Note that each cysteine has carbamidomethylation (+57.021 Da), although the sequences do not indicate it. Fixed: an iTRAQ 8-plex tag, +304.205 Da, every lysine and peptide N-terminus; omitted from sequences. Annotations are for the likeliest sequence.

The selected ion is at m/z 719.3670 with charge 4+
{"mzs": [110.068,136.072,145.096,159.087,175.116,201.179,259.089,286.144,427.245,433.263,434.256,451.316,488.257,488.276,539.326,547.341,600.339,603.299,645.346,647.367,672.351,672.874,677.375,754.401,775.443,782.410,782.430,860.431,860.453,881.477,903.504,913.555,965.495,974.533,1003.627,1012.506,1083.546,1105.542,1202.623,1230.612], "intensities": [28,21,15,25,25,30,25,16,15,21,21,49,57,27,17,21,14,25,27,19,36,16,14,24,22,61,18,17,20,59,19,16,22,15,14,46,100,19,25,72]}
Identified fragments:
175.116 y1 +R
488.257 y4 +GQQ
860.431 y8
1105.542 y11 +GTS
433.263 b1 +Q
645.346 b3 +PD
782.410 b4 +H
881.477 b5 +V
1012.506 b6 +M
1083.546 b7 +A
1230.612 b8 +F
672.351 b9^2 +L
286.144 y2-17
1202.623 a8
110.068 H immonium
ID: QPDHVMAFLLAELGTSGSLDGQQR (confidence 0.99)
Formula: C117[13C]7H200N35[15N]O40S
Calculated mass: 2873.4648 Da
Precursor mass error: -9.0 ppm
Intensity explained: 54%
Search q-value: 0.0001
Observed mass: 2873.439 Da

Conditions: The sample was obtained from Arachis hypogaea. Experimental condition: run type: fraction series; material: shell; extract: high-pH reversed-phase peptide fraction; itraq channels: mixed treatment conditions. The digesting enzyme was trypsin. Acquisition instrument: TripleTOF 5600.